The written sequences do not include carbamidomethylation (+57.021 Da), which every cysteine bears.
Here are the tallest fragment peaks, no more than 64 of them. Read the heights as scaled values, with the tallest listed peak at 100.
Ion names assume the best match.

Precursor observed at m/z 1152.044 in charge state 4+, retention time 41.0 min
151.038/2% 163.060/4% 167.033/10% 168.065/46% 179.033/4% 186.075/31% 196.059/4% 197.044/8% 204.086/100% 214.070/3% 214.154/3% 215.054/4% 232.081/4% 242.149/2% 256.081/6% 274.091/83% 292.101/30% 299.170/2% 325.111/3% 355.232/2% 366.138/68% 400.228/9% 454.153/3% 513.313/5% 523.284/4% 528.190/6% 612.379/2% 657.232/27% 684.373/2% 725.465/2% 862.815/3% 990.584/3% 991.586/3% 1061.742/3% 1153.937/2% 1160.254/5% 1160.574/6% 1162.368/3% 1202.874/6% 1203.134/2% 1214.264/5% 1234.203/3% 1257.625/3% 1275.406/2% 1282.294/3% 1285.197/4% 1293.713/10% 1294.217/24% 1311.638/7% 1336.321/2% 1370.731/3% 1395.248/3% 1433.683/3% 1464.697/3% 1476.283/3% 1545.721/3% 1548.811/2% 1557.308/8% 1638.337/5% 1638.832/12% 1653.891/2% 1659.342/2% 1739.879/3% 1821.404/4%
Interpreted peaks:
mz,ion
400.228,y(4)
513.313,y(5) +L
612.379,y(6) +V
725.465,y(7) +L
990.584,y(10) +GHA
242.149,b(2) +QL
355.232,b(3) +I
523.284,b(5)-NH3
214.154,a(2)
168.065,ox HexNAc-2H2O
186.075,ox HexNAc-H2O
204.086,ox HexNAc
274.091,ox NeuAc-H2O
292.101,ox NeuAc
366.138,ox HexHexNAc
528.190,ox Hex2HexNAc
657.232,ox HexHexNAcNeuAc
862.815,Y1³⁺
1293.713,Y1²⁺
1395.248,Y2²⁺
1476.283,Y3²⁺
1557.308,Y4²⁺
1638.337,Y5²⁺
299.170,int. INA
991.586,y(10)+i
1294.217,Y1²⁺+i
1638.832,Y5²⁺+i
ID: QLINALQINNTAVGHALVLPAGR plus an N-glycan near 2222 Da; its composition is open
Estimated probability: 0.90
Neutral mass: 4604.147 Da

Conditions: The protease used was trypsin. Fragmentation was done with HCD.